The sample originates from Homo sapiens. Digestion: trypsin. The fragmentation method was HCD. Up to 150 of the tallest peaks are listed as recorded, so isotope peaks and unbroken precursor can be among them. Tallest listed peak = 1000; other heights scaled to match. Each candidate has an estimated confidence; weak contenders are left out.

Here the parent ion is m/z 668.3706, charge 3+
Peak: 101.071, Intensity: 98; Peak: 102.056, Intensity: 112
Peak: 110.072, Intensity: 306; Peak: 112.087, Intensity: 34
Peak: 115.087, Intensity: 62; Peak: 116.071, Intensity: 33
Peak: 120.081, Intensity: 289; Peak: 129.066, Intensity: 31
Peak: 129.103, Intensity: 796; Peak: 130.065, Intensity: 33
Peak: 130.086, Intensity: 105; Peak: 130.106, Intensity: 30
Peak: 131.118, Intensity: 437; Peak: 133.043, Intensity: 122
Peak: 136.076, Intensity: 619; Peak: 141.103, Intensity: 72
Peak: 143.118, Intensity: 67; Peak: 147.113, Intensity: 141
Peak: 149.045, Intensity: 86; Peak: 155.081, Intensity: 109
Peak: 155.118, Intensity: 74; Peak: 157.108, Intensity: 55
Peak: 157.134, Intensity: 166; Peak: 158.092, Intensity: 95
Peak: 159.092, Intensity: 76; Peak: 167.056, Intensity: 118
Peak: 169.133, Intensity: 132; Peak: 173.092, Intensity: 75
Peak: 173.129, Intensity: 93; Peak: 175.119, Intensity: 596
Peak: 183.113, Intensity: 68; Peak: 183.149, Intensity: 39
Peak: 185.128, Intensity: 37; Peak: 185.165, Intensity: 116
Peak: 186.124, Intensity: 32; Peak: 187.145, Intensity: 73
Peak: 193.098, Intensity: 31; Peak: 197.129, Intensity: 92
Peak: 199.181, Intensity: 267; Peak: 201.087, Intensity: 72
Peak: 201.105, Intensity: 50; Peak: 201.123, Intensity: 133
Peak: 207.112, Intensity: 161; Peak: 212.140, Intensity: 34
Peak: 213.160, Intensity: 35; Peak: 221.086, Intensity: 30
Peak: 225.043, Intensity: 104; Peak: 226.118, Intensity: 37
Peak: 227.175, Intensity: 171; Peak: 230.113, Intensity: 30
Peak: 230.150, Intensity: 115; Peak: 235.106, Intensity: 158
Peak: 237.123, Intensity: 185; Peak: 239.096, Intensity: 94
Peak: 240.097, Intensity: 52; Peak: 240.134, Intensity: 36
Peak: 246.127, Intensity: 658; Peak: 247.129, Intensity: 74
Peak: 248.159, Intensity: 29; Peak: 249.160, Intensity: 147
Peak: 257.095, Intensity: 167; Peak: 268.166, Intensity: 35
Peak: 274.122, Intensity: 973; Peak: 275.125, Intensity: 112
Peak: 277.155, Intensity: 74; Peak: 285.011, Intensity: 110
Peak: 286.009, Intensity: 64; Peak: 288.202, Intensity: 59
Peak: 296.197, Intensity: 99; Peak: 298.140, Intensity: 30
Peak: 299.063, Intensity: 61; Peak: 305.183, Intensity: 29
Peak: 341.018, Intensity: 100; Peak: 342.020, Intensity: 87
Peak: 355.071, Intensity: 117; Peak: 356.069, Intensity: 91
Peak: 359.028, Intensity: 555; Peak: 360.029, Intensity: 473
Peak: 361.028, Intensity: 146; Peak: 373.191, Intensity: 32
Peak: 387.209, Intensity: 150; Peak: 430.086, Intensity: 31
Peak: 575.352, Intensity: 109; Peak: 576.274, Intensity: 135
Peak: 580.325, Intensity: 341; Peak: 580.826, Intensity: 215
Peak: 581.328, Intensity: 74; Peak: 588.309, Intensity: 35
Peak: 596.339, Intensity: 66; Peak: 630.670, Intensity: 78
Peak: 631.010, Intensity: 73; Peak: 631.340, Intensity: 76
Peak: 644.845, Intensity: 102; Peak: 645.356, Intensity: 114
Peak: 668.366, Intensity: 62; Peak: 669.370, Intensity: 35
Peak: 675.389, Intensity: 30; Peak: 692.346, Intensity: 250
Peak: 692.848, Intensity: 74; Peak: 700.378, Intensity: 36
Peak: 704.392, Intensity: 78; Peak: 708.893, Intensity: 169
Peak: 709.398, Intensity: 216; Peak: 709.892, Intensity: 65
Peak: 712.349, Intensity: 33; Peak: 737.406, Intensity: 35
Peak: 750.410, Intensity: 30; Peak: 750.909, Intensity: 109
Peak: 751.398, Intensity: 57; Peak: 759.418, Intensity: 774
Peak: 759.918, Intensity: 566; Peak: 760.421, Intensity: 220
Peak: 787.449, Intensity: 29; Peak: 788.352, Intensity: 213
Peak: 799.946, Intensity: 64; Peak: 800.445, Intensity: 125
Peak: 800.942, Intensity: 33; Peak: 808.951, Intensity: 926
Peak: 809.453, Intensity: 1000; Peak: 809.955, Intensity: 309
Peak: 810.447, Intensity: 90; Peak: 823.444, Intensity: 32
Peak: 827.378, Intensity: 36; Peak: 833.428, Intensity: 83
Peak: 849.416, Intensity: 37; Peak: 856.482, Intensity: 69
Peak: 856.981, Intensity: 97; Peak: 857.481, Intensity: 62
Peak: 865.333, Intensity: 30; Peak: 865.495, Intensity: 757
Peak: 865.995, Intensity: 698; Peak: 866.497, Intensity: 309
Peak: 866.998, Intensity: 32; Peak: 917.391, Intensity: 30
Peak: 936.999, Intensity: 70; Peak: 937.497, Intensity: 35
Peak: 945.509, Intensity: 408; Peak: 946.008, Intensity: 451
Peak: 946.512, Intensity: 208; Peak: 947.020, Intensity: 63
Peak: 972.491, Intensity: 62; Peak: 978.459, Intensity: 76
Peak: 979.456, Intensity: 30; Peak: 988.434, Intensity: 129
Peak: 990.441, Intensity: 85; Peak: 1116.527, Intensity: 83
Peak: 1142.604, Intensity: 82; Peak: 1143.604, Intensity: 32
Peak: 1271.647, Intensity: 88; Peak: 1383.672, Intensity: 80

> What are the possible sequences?
1. IC[+57.0215]IVTKEGIREETVSLR [99%]

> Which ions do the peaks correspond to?
y1	175.119
y2	288.202
y5	575.352
y6	704.392
y10^2+	580.325
y11^2+	644.845
y12^2+	708.893
y13^2+	759.418
y14^2+	808.951
y15^2+	865.495
y16^2+	945.509
b2	274.122
b3	387.209
y1-H2O	157.108
y1-NH3	158.092
y12-NH3^2+	700.378
y13-H2O^2+	750.410
y13-NH3^2+	750.909
y14-H2O^2+	799.946
y14-NH3^2+	800.445
y15-H2O^2+	856.482
y15-NH3^2+	856.981
y16-NH3^2+	936.999
a2	246.127
precursor^3+	668.366
internal C[+57.0215]IV	373.191
imm E	102.056
imm R-NH3	112.087
imm C(cam)	133.043
a2 M+1	247.129
b2 M+1	275.125
y10^2+ M+1	580.826
y10^2+ M+2	581.328
y12^2+ M+1	709.398
y13^2+ M+1	759.918
y13^2+ M+2	760.421
y14-NH3^2+ M+1	800.942
y14^2+ M+1	809.453
y14^2+ M+2	809.955
y15-NH3^2+ M+1	857.481
y15^2+ M+1	865.995
y15^2+ M+2	866.497
y15^2+ M+3	866.998
y16-NH3^2+ M+1	937.497
y16^2+ M+1	946.008
y16^2+ M+2	946.512
y16^2+ M+3	947.020